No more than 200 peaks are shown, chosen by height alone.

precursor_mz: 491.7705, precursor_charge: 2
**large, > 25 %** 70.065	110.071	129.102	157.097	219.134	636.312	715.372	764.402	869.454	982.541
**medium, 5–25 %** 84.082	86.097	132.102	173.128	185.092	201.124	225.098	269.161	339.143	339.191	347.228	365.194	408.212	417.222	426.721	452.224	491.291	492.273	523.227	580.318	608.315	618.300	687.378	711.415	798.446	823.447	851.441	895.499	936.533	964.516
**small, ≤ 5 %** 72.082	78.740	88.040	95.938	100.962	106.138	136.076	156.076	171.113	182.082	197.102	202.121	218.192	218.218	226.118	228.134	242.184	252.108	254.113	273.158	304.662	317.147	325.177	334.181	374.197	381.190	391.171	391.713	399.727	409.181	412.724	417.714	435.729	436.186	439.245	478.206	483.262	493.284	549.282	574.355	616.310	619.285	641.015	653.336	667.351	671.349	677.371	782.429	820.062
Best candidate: SPSHNLKSL
ID confidence: high, 99%
Formula: C42H71N13O14 | Precursor error: +2.1 ppm | Backbone bonds with an ion: 8 of 8 | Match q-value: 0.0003
Matched peaks: 132.102 -> y1 | 219.134 -> y2 | 347.228 -> y3 | 574.355 -> y5 | 711.415 -> y6 | 798.446 -> y7 | 399.727 -> y7++ | 895.499 -> y8 | 185.092 -> b2 | 409.181 -> b4 | 523.227 -> b5 | 636.312 -> b6 | 764.402 -> b7 | 851.441 -> b8 | 201.124 -> y2-H2O | 439.245 -> y8-H2O++ | 254.113 -> b3-H2O | 391.171 -> b4-H2O | 618.300 -> b6-H2O | 619.285 -> b6-NH3 | 157.097 -> a2 | 381.190 -> a4 | 608.315 -> a6 | 823.447 -> a8 | 197.102 -> internal-SH-CO | 225.098 -> internal-SH | 228.134 -> internal-NL | 242.184 -> internal-LK | 252.108 -> internal-HN | 339.143 -> internal-SHN | 365.194 -> internal-HNL | 452.224 -> internal-SHNL | 677.371 -> internal-PSHNLK | 70.065 -> immonium P | 84.082 -> immonium K-NH3 | 86.097 -> immonium L/I | 110.071 -> immonium H

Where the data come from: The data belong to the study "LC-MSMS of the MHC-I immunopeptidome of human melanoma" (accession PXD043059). Organism(s): Homo sapiens. Experimental condition: extract: MHC class I immunoprecipitated peptides. The workflow contained no protease digestion step. Instrument | orbitrap.